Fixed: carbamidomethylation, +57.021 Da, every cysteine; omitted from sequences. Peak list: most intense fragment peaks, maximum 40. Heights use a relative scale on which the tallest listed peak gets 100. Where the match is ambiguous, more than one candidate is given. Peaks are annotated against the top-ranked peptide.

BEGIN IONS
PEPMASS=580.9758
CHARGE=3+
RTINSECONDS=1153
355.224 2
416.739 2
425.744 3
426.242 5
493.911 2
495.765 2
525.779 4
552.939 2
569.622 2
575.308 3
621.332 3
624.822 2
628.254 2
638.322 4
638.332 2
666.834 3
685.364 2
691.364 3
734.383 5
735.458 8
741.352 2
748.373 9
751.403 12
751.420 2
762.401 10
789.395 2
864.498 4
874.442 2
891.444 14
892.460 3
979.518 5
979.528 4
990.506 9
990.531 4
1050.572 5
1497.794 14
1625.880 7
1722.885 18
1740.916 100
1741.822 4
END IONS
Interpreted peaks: 425.744 y7++, 748.373 b13++, 762.401 b7, 789.395 b14-NH3++, 891.444 b8, 979.518 y8, 1740.916 precursor
Suggested sequence: LEYAATLQ(+0.98)N(+0.98)ARVYVK 0.55
Neutral mass: 1739.906 Da

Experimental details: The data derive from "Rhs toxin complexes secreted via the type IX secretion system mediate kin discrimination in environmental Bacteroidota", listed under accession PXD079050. The sample analysed here came from Chryseobacterium nematophagum. The sample: material: culture supernatant (secreted proteins); genotype: wild type; time: overnight culture; extract: TCA precipitation. Digested with trypsin. Tandem mass spectra were obtained on timsTOF HT.